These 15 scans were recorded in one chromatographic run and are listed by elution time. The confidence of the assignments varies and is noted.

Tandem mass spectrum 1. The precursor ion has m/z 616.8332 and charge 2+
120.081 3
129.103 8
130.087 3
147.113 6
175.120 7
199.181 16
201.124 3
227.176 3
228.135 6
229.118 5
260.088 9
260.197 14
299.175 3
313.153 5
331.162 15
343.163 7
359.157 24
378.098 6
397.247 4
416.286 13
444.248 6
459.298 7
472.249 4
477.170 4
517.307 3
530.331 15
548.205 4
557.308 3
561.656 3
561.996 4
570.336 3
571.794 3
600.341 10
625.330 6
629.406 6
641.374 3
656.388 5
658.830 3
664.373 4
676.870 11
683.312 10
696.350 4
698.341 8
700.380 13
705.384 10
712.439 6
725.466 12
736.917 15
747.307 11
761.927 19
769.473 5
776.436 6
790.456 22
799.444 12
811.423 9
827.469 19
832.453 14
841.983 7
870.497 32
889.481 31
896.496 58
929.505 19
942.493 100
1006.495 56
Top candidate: LIDDM(ox)VAQALK
Est. probability: 0.50
Other candidates: LIDDM(ox)VAQAIK (0.50)
Fragment assignments for the first candidate: 147.11: y1, 260.20: y2, 459.30: y4, 530.33: y5, 629.41: y6, 776.44: y7, 1006.50: y9, 227.18: b2, 129.10: y1-H2O, 130.09: y1-NH3, 712.44: y7-CH4SO, 827.47: y8-CH4SO, 942.49: y9-CH4SO, 199.18: a2

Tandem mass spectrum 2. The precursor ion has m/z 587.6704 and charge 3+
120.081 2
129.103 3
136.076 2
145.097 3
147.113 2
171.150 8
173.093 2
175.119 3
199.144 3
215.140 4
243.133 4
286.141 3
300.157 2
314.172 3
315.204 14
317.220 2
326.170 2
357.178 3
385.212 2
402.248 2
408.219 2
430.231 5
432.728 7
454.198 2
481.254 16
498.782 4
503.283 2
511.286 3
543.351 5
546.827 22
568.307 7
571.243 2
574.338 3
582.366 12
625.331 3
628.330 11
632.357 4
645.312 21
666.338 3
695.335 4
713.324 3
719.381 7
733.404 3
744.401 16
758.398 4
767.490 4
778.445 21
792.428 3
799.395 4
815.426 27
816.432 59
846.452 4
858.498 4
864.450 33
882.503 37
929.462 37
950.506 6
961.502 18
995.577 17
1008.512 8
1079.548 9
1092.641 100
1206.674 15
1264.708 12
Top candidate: VVDALGNPIDGKGPIPAK
Est. probability: 0.99
Other candidates: none found
Precursor mass error: +3.5 ppm
Fragment assignments: 147.11: y1, 315.20: y3, 582.37: y6, 767.49: y8, 882.50: y9, 995.58: y10, 1092.64: y11, 546.83: y11++, 1206.67: y12, 632.36: y13++, 199.14: b2, 314.17: b3, 385.21: b4, 129.10: y1-H2O, 171.15: a2, 286.14: int(VDA), 300.16: int(DAL), 326.17: int(PID), 357.18: int(DALG), 511.29: int(PIDGK), 568.31: int(PIDGKG)

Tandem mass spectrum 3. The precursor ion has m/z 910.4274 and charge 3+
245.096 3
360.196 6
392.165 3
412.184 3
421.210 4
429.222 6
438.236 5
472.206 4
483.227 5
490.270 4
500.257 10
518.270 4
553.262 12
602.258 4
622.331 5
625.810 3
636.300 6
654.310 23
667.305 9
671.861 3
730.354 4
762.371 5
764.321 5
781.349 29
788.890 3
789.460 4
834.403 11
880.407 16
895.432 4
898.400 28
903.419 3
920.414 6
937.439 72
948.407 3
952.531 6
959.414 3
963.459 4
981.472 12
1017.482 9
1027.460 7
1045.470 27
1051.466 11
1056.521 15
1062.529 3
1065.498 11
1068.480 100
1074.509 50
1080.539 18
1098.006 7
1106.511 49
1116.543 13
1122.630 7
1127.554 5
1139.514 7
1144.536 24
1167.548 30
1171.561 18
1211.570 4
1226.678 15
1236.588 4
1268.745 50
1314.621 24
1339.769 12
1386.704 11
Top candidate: VIM(ox)SAPPKDDTPM(ox)FVMGVNNDQYK
Est. probability: 0.99
Other candidates: none found
Precursor mass error: +2.1 ppm
Fragment assignments: 438.24: y3, 553.26: y4, 667.31: y5, 781.35: y6, 937.44: y8, 1068.48: y9, 1167.55: y10, 1314.62: y11, 1106.51: y19++, 360.20: b3, 518.27: b5, 1171.56: b11, 421.21: y3-NH3, 764.32: y6-NH3, 920.41: y8-NH3, 1074.51: y19-CH4SO++, 429.22: b4-H2O, 500.26: b5-H2O, 625.81: b12-H2O++, 490.27: a5, 245.10: int(PM(ox)), 392.17: int(PM(ox)F), 654.31: int(PPKDDT)

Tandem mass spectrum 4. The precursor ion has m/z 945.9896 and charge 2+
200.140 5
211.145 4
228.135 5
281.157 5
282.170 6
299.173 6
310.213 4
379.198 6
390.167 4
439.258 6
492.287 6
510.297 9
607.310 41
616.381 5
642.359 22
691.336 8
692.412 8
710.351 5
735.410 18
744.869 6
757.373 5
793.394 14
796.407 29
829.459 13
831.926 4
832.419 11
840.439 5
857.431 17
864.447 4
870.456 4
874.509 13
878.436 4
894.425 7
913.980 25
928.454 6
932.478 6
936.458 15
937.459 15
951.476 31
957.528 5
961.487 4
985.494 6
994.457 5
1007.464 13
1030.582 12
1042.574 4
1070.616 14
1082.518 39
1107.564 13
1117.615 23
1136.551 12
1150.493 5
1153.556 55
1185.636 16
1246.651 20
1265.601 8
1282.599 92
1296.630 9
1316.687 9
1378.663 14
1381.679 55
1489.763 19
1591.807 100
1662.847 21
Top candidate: QVAPLVEAMSEKPEYAK as its M+1 isotope
Est. probability: 0.90
Other candidates: none found
Fragment assignments: 607.31: y5, 735.41: y6, 864.45: y7, 951.48: y8, 1082.52: y9, 1153.56: y10, 1282.60: y11, 1381.68: y12, 691.34: y12++, 1591.81: y14, 796.41: y14++, 1662.85: y15, 831.93: y15++, 228.14: b2, 299.17: b3, 379.20: b4-NH3, 492.29: b5-NH3, 200.14: a2, 211.15: int(PL), 310.21: int(PLV), 390.17: int(PEY), 439.26: int(PLVE), 510.30: int(PLVEA)

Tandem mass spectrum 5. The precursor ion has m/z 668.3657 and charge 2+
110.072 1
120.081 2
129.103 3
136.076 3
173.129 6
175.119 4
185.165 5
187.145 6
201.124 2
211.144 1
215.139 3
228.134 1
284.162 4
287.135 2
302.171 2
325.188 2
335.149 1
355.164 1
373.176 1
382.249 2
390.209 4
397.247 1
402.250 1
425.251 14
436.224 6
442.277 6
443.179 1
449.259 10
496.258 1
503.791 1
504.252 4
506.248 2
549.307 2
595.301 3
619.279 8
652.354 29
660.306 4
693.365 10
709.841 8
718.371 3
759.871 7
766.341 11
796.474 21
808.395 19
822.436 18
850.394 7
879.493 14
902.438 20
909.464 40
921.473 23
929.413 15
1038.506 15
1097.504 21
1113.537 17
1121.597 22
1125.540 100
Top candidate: TLSIIDSGIGMTK
Est. probability: 0.99
Other candidates: none found
Precursor mass error: +4.0 ppm | From protein: Heat shock protein 90, putative (BN1205_104350, B9QJS4)
Fragment assignments: 436.22: y4, 549.31: y5, 693.37: y7, 808.40: y8, 921.47: y9, 1121.60: y11, 215.14: b2, 302.17: b3, 129.10: y1-H2O, 284.16: b3-H2O, 397.25: b4-H2O, 187.15: a2

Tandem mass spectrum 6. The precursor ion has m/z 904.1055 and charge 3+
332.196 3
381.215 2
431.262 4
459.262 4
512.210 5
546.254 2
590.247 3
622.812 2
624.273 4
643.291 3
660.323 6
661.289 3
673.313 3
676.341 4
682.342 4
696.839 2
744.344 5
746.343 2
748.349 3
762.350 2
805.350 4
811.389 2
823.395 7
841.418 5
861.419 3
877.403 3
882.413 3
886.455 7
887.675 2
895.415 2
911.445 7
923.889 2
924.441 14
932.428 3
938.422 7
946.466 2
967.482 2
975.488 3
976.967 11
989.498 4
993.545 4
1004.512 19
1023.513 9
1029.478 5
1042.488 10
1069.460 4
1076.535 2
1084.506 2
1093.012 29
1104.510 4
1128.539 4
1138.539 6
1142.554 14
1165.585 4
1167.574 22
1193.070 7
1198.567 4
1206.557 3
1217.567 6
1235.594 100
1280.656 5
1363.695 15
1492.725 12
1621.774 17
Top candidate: IDPTVTMMTVEEKPDVTYNDVGGAK
Est. probability: 0.99
Other candidates: none found
Precursor mass error: +2.6 ppm | From protein: 26S proteasome regulatory subunit 7, putative (BN1205_028150, B6KRJ2)
Fragment assignments: 332.20: y4, 431.26: y5, 660.32: y7, 823.40: y8, 924.44: y9, 1023.51: y10, 1138.54: y11, 1235.59: y12, 1363.70: y13, 682.34: y13++, 1492.73: y14, 1621.77: y15, 811.39: y15++, 911.45: y17++, 976.97: y18++, 1042.49: y19++, 1093.01: y20++, 1142.55: y21++, 1193.07: y22++, 1217.57: y12-H2O, 1084.51: y20-NH3++

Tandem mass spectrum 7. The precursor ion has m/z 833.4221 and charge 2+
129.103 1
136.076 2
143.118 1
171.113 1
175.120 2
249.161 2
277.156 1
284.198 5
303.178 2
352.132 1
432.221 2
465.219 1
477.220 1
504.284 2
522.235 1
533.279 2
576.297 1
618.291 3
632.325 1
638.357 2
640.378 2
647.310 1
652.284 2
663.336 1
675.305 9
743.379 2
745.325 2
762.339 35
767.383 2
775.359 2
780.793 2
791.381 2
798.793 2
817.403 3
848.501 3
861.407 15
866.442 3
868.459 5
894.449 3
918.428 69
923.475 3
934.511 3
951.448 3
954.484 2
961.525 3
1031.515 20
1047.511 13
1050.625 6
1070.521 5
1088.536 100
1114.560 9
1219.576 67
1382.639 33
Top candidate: GILYMGLGVSGGEEGAR
Est. probability: 0.99
Other candidates: none found
Precursor mass error: +6.3 ppm | From protein: 6-phosphogluconate dehydrogenase, decarboxylating (BN1205_069740, B9Q3G7)
Fragment assignments: 175.12: y1, 303.18: y3, 432.22: y4, 618.29: y6, 675.31: y7, 762.34: y8, 861.41: y9, 918.43: y10, 1031.52: y11, 1088.54: y12, 1219.58: y13, 1382.64: y14, 171.11: b2, 284.20: b3, 1070.52: y12-H2O, 143.12: a2, 249.16: int(LY-CO), 277.16: int(LY), 352.13: int(YMG), 465.22: int(LYMG), 136.08: imm. Y

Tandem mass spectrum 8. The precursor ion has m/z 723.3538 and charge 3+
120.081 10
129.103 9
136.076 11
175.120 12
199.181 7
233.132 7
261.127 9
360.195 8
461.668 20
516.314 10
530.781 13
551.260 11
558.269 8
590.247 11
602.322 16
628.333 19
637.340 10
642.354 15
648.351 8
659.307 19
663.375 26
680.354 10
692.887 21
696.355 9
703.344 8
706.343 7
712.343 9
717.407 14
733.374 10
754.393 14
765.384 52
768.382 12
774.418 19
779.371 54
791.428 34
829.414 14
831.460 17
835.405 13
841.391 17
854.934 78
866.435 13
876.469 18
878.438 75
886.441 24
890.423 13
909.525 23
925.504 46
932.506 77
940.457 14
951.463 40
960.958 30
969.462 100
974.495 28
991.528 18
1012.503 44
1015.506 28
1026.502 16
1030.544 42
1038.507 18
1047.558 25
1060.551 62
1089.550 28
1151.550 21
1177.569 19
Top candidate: M(ox)LVDDIGDM(ox)TITNDGATILK
Est. probability: 0.90
Other candidates: none found
Precursor mass error: +0.3 ppm | From protein: T-complex protein 1 subunit alpha (BN1205_025520, B9PHJ9)
Fragment assignments: 717.41: y7, 831.46: y8, 932.51: y9, 733.37: y14++, 261.13: b2, 360.20: b3, 590.25: b5, 703.34: b6, 129.10: y1-H2O, 696.36: b7-CH4SO, 233.13: a2

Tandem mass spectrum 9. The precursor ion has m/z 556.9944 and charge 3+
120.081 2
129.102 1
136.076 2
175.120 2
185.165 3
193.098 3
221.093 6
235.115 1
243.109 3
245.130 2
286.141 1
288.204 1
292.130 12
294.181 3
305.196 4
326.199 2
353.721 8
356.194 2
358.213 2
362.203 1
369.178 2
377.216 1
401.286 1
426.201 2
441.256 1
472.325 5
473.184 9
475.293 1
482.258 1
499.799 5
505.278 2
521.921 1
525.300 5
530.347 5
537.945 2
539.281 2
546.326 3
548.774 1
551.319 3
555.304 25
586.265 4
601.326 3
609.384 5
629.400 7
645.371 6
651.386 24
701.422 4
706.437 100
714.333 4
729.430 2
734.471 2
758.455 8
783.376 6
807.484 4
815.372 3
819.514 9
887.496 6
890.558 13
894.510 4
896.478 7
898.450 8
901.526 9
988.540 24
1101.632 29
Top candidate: VINQILTEIDGIGKR
Est. probability: 0.99
Other candidates: none found
Precursor mass error: +2.6 ppm | From protein: Cell division protein 48, putative (BN1205_058910, V5B144)
Fragment assignments: 175.12: y1, 530.35: y5, 645.37: y6, 758.46: y7, 887.50: y8, 988.54: y9, 1101.63: y10, 551.32: y10++, 185.17: a2, 286.14: int(IDG), 356.19: int(INQ)

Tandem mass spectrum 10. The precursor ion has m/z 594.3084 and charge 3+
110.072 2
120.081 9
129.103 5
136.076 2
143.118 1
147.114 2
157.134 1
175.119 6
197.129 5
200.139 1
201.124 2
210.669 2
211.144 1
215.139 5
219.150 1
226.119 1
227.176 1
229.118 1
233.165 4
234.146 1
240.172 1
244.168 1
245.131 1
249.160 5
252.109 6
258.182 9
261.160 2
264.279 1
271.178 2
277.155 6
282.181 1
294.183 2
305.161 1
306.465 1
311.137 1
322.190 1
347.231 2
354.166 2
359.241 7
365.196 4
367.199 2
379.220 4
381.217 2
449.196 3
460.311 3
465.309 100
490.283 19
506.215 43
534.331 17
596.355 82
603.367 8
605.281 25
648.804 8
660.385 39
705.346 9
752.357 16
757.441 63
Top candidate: APILFTGDTLFVGGC(cam)GR
Est. probability: 0.90
Other candidates: none found
Precursor mass error: +3.1 ppm
Fragment assignments: 175.12: y1, 449.20: y4, 506.22: y5, 605.28: y6, 752.36: y7, 282.18: b3, 120.08: imm. F

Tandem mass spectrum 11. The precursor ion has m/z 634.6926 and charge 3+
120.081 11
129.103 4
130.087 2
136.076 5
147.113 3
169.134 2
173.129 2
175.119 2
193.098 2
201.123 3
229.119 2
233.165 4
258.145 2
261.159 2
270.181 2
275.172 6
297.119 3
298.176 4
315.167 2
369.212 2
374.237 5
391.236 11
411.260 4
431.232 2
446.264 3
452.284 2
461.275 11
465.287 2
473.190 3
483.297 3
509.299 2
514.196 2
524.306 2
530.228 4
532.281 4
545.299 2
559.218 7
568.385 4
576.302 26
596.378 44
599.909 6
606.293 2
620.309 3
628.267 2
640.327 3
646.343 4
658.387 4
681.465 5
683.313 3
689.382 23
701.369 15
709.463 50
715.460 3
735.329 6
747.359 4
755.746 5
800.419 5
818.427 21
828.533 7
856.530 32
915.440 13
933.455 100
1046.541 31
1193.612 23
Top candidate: KVAPSIIFIDEIDSVGAK
Est. probability: 0.99
Other candidates: none found
Precursor mass error: +2.6 ppm | From protein: AFG3 ATPase family protein (BN1205_046720, B9QFU9)
Fragment assignments: 147.11: y1, 275.17: y3, 374.24: y4, 461.28: y5, 576.30: y6, 689.38: y7, 818.43: y8, 933.46: y9, 1046.54: y10, 1193.61: y11, 483.30: b5, 596.38: b6, 709.46: b7, 856.53: b8, 129.10: y1-H2O, 130.09: y1-NH3, 201.12: y2-NH3, 258.15: y3-NH3, 800.42: y8-H2O, 915.44: y9-H2O, 465.29: b5-H2O, 568.39: a6, 681.47: a7, 828.53: a8, 229.12: int(ID), 233.17: int(IF-CO), 261.16: int(IF), 298.18: int(PSI), 315.17: int(SVGA), 369.21: int(APSI), 411.26: int(PSII), 473.19: int(DEID), 120.08: imm. F

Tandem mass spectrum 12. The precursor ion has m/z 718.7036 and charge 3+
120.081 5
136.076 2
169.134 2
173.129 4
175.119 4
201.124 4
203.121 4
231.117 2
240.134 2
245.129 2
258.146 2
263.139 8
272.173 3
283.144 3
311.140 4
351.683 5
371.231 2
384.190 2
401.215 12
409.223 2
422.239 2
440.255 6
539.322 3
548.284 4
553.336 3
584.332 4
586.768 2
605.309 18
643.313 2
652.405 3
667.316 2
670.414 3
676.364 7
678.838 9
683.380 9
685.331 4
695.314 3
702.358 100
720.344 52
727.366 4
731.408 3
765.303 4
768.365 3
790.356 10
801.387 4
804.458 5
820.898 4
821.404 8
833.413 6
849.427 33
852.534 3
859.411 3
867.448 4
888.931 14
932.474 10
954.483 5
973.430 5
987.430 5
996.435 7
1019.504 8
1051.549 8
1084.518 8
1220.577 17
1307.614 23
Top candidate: SLIGSIVLSGGSSM(ox)FPGFPER
Est. probability: 0.90
Other candidates: none found
Precursor mass error: +2.9 ppm | From protein: Actin like protein ALP1 (BN1205_070570, B6KS69)
Fragment assignments: 175.12: y1, 401.22: y3, 548.28: y4, 605.31: y5, 702.36: y6, 351.68: y6++, 849.43: y7, 201.12: b2, 371.23: b4, 670.41: b7, 384.19: y3-NH3, 685.33: y6-NH3, 1220.58: y12-CH4SO, 440.26: b5-H2O, 553.34: b6-H2O, 652.41: b7-H2O, 173.13: a2, 240.13: int(IGS-H2O), 245.13: int(FP), 258.15: int(IGS), 120.08: imm. F

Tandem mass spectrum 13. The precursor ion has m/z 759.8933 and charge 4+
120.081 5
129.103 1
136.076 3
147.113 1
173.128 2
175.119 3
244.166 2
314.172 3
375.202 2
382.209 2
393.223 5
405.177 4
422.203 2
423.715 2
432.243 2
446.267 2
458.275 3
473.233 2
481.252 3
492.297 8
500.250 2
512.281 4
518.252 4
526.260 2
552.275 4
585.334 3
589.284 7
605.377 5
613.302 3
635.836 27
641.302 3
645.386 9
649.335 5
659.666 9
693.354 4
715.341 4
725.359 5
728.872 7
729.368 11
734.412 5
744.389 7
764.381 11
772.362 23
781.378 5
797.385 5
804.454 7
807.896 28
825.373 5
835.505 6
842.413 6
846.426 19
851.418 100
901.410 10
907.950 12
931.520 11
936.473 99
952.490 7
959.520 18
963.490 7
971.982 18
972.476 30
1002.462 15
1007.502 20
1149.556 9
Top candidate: EALLGSPAAAAAAAGISSAADAAAQAAAAGEAGRR
Est. probability: 0.90
Other candidates: none found
Precursor mass error: +1.9 ppm | From protein: Casein kinase II subunit beta (BN1205_015820, B9Q595)
Fragment assignments: 175.12: y1, 635.84: y14++, 693.35: y15++, 728.87: y16++, 764.38: y17++, 807.90: y18++, 851.42: y19++, 907.95: y20++, 936.47: y21++, 971.98: y22++, 1007.50: y23++, 314.17: b3, 842.41: y19-H2O++, 963.49: y22-NH3++, 382.21: int(PAAAA), 729.37: y16++ isotope, 972.48: y22++ isotope

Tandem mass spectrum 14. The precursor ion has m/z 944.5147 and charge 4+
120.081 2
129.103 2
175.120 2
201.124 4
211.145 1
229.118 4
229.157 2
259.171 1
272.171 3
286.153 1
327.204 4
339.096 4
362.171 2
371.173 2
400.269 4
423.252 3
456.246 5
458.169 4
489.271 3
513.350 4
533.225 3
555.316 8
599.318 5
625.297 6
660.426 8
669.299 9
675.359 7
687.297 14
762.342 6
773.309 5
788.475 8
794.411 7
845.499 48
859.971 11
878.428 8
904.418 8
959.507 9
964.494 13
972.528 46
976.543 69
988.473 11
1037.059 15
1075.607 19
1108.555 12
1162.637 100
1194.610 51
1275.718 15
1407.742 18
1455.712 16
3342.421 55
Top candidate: EVVQVVTLHDLDVANAKPQGGTDIISVMGQFLKPR
Est. probability: 0.90
Other candidates: none found
Precursor mass error: +4.2 ppm | From protein: RuvB-like helicase (BN1205_070360, B6KS88)
Fragment assignments: 175.12: y1, 272.17: y2, 400.27: y3, 513.35: y4, 660.43: y5, 788.48: y6, 845.50: y7, 423.25: y7++, 976.54: y8, 1075.61: y9, 1162.64: y10, 1275.72: y11, 859.97: y16++, 972.53: y18++, 229.12: b2, 456.25: b4, 555.32: b5, 959.51: y8-NH3, 201.12: a2, 327.20: int(VVQ), 120.08: imm. F

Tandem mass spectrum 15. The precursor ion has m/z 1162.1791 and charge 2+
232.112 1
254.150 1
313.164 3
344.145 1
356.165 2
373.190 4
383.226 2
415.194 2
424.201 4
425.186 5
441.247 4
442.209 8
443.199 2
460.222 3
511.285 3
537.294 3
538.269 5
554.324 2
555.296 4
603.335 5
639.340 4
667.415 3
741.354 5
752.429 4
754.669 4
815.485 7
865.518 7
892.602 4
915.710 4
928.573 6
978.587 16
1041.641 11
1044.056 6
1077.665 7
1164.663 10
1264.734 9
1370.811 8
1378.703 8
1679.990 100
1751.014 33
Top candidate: QMLSIAPTLAQQLLLVDEVLK
Est. probability: 0.90
Other candidates: none found
Precursor mass error: +8.8 ppm | From protein: Putative TCP-1 chaperonin (BN1205_009820, B9PVE9)
Fragment assignments: 603.34: y5, 815.49: y7, 928.57: y8, 1041.64: y9, 1679.99: y15, 1751.01: y16, 373.19: b3, 460.22: b4, 356.17: b3-NH3, 442.21: b4-H2O, 443.20: b4-NH3, 555.30: b5-H2O, 232.11: a2, 344.15: int(VDE), 383.23: int(IAPT), 441.25: int(LAQQ), 511.29: int(PTLAQ)

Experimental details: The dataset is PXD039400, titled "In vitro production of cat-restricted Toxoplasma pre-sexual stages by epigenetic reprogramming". The study's record names Homo sapiens and Toxoplasma gondii RH. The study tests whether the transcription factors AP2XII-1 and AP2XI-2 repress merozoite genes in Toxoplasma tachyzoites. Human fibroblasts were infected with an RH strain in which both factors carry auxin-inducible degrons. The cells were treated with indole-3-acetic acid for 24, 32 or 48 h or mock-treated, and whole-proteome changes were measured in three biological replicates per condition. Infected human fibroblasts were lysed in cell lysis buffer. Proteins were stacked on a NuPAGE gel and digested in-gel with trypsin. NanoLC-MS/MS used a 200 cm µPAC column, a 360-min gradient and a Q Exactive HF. Sample details: strain: RH AP2XII-1 mAID / AP2XI-2 mAID; material: infected human foreskin fibroblast cells; genotype: AP2XII-1 and AP2XI-2 conditional double knockdown (auxin-inducible degron); treatment: indole-3-acetic acid (AP2 depletion); time: 48 h; medium: DMEM with 10% fetal bovine serum. Peptides were generated by digestion with trypsin. The instrument used was Q Exactive HF.